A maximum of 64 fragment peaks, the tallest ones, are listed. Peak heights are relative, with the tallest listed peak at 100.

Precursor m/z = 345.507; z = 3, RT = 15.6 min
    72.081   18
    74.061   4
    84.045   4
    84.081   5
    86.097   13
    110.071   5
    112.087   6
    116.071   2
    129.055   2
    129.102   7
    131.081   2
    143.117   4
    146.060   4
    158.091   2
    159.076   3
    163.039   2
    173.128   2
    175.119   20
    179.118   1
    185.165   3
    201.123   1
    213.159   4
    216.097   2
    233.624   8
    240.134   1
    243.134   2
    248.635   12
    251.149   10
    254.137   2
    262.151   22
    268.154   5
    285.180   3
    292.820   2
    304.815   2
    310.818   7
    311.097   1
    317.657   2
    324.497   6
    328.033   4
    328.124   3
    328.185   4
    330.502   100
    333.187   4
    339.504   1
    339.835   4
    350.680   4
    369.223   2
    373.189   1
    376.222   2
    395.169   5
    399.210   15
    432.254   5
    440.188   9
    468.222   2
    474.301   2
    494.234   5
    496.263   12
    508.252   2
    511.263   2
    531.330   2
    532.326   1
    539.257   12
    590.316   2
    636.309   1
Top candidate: unidentified
Neutral mass: 1033.499 Da

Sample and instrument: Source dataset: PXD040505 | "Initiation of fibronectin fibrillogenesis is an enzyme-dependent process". The sample is from Homo sapiens. Protease for the digest: trypsin. These are HCD spectra.